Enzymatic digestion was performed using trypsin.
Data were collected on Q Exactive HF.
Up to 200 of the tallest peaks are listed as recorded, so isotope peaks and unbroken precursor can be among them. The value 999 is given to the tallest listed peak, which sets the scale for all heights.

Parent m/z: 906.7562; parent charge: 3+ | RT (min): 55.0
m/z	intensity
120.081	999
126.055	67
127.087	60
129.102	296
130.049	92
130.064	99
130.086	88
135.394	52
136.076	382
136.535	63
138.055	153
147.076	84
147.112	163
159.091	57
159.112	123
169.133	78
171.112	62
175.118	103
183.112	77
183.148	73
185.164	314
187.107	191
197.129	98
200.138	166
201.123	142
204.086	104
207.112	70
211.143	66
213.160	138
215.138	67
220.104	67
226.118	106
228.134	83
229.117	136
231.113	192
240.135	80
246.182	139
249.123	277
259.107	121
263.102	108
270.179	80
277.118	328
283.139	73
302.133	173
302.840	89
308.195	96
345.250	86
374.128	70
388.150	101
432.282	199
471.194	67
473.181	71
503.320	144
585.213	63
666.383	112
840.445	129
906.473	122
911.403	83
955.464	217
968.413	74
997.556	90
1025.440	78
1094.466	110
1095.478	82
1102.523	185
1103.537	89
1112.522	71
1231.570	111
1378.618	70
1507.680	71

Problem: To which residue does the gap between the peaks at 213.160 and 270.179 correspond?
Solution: The spacing comes out at 57.019. That corresponds to glycine (G), residue mass 57.021.

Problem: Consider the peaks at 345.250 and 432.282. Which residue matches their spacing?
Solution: It works out to 87.032, which fits serine (S) (residue mass 87.032).

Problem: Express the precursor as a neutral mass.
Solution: Take the m/z, subtract 1.00728, multiply what remains by 3, and you get 2717.247 Da.

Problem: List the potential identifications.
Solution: LVGGPSGNDGGNSVEFEFDSSYASVVK
Chance of being right: 99%

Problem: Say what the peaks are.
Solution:
mz,ion
120.081,imm(F)
136.076,imm(Y)
277.118,EF internal
185.164,a2
129.102,y1-H2O
249.123,EF-CO internal
955.464,y9
432.282,y4
187.107,SV internal
1102.523,y10
147.112,y1
503.320,y5
201.123,VE-CO internal
246.182,y2
213.160,b2
229.117,VE internal
840.445,y8
159.112,SV-CO internal
259.107,EF-H2O internal
666.383,y6
1231.570,y11
1094.466,b13-H2O
263.102,FD internal
130.086,y1-NH3
345.250,y3
911.403,b11
1095.478,b13-H2O M+1
270.179,b3
1507.680,y13
374.128,SGND internal